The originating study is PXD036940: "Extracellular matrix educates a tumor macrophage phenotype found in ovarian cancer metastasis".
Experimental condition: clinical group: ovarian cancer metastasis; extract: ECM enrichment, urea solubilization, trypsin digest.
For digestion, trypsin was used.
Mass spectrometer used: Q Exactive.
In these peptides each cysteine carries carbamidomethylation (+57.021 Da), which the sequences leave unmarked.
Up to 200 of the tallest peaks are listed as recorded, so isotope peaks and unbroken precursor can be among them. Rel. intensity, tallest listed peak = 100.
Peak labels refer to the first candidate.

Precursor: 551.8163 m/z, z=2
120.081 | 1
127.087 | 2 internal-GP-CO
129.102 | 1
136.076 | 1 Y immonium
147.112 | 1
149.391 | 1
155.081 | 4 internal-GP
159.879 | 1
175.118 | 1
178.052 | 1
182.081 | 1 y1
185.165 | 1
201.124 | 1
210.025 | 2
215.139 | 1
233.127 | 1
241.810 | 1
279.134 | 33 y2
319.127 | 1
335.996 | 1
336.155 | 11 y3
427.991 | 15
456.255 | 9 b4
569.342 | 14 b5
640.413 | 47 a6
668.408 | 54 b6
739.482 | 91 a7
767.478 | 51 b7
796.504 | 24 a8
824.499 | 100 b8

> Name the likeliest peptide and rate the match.
RLGELVVGPY
Confidence in the match: 99%

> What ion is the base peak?
m/z 824.499 represents b8, namely the first 8 residues (RLGELVVG), charge 1+.